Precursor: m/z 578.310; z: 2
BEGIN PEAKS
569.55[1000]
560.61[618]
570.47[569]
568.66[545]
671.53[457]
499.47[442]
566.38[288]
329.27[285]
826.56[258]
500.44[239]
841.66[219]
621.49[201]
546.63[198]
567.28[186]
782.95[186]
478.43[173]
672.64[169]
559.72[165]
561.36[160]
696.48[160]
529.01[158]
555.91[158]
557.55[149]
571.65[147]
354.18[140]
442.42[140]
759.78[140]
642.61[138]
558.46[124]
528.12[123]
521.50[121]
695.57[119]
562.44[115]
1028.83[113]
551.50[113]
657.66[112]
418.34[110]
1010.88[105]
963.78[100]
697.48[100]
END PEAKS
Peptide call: ENQLTAGPAVR
Conf.: fairly high, 90%
Modifications: none
Chemical formula: C48H82N16O17
Calculated monoisotopic mass: 1154.6044 Da
Protein's organism: Selaginella moellendorffii
Measured neutral mass: 1154.605 Da
Stretches of unproven order: E1-L4, P8-R11
Interpreted peaks: 442.42 [y4] | 499.47 [y5] | 570.47 [y6] | 671.53 [y7] | 354.18 [b3-H2O] | 696.48 [b7-H2O] | 569.55 [precursor-H2O^2] | 571.65 [y6 iso1] | 672.64 [y7 iso1]

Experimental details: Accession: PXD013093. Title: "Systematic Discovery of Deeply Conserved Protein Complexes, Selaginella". Sample: Selaginella moellendorffii. Sample details: run type: fraction series; material: green tissue; extract: native protein extract, size exclusion chromatography; fraction: SEC fraction 12. Protein cleavage by trypsin. Tandem mass spectra were obtained on Orbitrap Fusion Lumos. Fragment masses are of low resolution, good to about 0.5 m/z.